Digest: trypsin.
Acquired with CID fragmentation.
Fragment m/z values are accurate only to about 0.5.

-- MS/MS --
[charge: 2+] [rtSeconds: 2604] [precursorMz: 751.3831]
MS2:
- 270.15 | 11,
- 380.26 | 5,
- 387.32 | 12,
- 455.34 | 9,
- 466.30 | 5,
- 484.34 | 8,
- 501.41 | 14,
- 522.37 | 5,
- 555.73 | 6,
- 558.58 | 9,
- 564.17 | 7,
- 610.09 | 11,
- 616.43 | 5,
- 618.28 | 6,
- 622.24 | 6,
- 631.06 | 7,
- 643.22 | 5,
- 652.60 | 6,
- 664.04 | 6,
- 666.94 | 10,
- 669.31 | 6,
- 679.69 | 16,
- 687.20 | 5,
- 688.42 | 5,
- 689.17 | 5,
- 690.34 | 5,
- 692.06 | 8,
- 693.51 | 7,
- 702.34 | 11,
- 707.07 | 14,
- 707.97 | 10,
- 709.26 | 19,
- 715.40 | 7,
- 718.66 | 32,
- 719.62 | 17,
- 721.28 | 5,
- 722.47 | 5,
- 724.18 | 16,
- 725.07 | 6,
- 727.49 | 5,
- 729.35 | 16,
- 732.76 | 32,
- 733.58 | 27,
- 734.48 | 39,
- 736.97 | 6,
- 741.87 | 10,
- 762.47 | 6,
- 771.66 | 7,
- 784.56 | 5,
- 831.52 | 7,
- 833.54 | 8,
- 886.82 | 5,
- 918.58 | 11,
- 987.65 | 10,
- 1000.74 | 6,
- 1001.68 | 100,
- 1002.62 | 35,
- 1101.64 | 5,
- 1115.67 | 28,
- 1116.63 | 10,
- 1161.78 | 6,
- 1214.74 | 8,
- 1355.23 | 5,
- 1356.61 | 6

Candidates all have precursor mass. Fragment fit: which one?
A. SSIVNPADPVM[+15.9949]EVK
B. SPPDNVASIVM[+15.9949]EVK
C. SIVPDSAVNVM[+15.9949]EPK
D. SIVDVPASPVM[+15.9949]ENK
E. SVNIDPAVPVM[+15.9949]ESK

A, peptide SSIVNPADPVM[+15.9949]EVK.

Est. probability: 0.99
Labelled peaks: [(522.37, "y4"), (718.66, "y6"), (833.54, "y7"), (1001.68, "y9"), (1115.67, "y10"), (558.58, "y10^2"), (1214.74, "y11"), (387.32, "b4"), (501.41, "b5"), (784.56, "b8"), (270.15, "b3-H2O"), (484.34, "b5-NH3"), (652.60, "b7-NH3"), (719.62, "y6+i"), (1002.62, "y9+i"), (1116.63, "y10+i")]